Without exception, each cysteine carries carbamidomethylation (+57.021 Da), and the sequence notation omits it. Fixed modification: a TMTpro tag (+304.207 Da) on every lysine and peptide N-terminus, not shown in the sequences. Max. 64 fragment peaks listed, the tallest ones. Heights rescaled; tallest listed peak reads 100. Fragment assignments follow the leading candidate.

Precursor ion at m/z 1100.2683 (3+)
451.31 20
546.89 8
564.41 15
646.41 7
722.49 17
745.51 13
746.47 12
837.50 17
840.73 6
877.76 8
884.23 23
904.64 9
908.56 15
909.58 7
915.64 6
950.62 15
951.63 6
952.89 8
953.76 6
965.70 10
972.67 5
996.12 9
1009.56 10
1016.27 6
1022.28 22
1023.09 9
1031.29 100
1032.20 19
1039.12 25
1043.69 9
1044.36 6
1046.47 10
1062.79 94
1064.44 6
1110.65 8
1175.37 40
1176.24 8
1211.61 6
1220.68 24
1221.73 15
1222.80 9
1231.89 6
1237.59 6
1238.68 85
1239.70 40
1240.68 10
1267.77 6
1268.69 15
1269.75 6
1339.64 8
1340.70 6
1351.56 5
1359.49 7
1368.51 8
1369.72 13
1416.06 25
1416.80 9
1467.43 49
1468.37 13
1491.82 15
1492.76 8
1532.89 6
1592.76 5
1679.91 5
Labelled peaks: 451.31 y(1) +K; 564.41 y(2) +L; 722.49 y(4) +GT; 837.50 y(5) +D; 950.62 y(6) +L; 1211.61 y(8) +NF; 1268.69 y(9) +G; 1369.72 y(10) +T; 1532.89 y(11) +Y; 1679.91 y(12) +F; 840.73 y(12)^2; 904.64 y(13)^2 +Q; 1031.29 y(16)^2 +PGV; 646.41 b(3) +VLE; 745.51 b(4) +V; 908.56 b(5) +Y; 1009.56 b(6) +T; 1110.65 b(7) +T; 1238.68 b(8) +Q; 1491.82 b(11) +PGV; 884.23 b(13)^2 +QF; 965.70 b(14)^2 +Y; 1016.27 b(15)^2 +T; 1175.37 b(18)^2 +GNF; 1231.89 b(19)^2 +L; 1368.51 b(22)^2 +DGT; 1022.28 y(16)-H2O^2; 1220.68 b(8)-H2O; 909.58 b(5) 13C; 951.63 y(6) 13C; 1221.73 b(8)-H2O 13C; 1239.70 b(8) 13C; 1269.75 y(9) 13C; 1492.76 b(11) 13C
Top hit: VLEVYTTQPGVQFYTGNFLDGTLK 99%
Modifications: only the fixed ones
Chemical formula: C141[13C]14H238N30[15N]4O44
Calculated monoisotopic mass: 3297.7782 Da
Error: +1.5 ppm
Explained intensity: 60%
Bond coverage: 17 of 23
Protein match: Galactose mutarotase (GALM, Q96C23)
Residues: 268-291
Taxon: Homo sapiens
Residues whose order the peaks leave open: V1-E3, P9-V11, N17-F18, G21-T22

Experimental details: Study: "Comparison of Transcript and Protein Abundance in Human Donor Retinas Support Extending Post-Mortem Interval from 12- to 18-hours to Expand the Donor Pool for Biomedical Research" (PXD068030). This sample is of Homo sapiens origin. Sample conditions: material: retina (macular punch inferior to fovea); mixed in multiplex: post-mortem interval 12 h and 18 h, 7 donors; fraction: high pH fraction 33% acetonitrile. Enzyme: trypsin. Mass spectrometer Orbitrap Eclipse, fragmentation CID. Fragment masses are of low resolution, good to about 0.5 m/z.